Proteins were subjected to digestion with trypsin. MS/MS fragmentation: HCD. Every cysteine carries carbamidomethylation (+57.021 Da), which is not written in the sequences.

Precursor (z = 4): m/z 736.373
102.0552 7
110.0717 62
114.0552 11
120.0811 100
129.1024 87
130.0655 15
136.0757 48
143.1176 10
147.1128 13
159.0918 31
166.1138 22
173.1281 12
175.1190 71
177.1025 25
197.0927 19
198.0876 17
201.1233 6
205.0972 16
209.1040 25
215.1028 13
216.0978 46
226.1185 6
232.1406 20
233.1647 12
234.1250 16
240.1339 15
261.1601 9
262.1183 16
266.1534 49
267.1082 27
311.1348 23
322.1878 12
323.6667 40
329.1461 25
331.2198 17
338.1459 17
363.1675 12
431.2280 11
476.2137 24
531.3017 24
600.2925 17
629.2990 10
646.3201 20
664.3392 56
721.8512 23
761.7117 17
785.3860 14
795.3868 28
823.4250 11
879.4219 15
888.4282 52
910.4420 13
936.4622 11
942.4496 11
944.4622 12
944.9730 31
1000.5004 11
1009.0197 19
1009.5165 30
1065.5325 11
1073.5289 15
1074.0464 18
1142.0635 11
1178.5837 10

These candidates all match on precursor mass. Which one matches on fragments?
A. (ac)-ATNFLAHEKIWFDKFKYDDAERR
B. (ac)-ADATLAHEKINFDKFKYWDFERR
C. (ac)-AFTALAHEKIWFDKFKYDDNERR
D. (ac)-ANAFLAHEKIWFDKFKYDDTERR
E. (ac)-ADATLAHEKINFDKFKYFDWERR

Select A ((ac)-ATNFLAHEKIWFDKFKYDDAERR). In terms of matched b and y ions, the counts are 22 for A, 6 for B, 4 for C, 6 for D and 6 for E.

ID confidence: 99%
Interpreted peaks: 120.0811 -> imm F, 175.1190 -> y1+, 110.0717 -> imm H, 664.3392 -> y10++, 888.4282 -> y13++, 266.1534 -> y4++, 136.0757 -> imm Y, 216.0978 -> internal TN, 323.6667 -> y5++, 159.0918 -> imm W, 944.9730 -> y14++, 1009.5165 -> y15++ iso1, 795.3868 -> y12++, 267.1082 -> internal HE, 209.1040 -> internal AH, 329.1461 -> b3+, 531.3017 -> y4+, 476.2137 -> b4+, 311.1348 -> b3-H2O+, 721.8512 -> y11++, 166.1138 -> y2++, 646.3201 -> y5+, 1009.0197 -> y15++, 197.0927 -> b2-H2O+, 338.1459 -> internal AHE, 198.0876 -> internal TN-H2O, 600.2925 -> y9++, 331.2198 -> y2+, 761.7117 -> y17+++, 234.1250 -> internal NF-CO, 262.1183 -> internal NF, 879.4219 -> y13-H2O++, 1073.5289 -> y16++, 785.3860 -> y18+++, 215.1028 -> b2+, 233.1647 -> internal FL-CO, 363.1675 -> internal TNF, 322.1878 -> internal LAH, 1000.5004 -> y15-NH3++, 114.0552 -> b1+, 936.4622 -> y14-NH3++, 1142.0635 -> y17++, 629.2990 -> y5-NH3+, 261.1601 -> internal FL, 102.0552 -> imm E